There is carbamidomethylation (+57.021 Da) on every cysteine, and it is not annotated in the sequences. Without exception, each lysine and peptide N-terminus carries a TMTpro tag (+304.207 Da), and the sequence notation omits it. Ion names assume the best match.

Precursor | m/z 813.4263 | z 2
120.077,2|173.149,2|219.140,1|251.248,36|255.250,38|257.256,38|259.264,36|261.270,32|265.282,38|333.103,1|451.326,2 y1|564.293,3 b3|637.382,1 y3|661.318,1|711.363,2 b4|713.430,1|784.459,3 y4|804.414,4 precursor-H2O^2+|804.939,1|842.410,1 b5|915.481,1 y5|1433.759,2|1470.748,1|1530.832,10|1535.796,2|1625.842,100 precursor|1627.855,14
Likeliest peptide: GSDFMFGEK, probability 0.90
Modified residues: only the fixed ones; Chemical formula: C61[13C]14H114N12[15N]4O21S; Theoretical neutral mass: 1624.8416 Da; Share of listed intensity explained: 31%; Cleavages seen: 5 of 8; Measured neutral mass: 1624.838 Da; Residues the ladder does not order: G1-D3, G7-E8

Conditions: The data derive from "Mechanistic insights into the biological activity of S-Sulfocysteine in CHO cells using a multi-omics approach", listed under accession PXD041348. Biological source: Cricetulus griseus. Conditions of this sample: run type: fraction series; strain: CHO-K1 GS; material: cells; extract: tryptic peptides, high pH reversed-phase fraction; fraction: fraction 3. The peptides come from proteins digested with trypsin. Measurements were performed with timsTOF Pro as the instrument.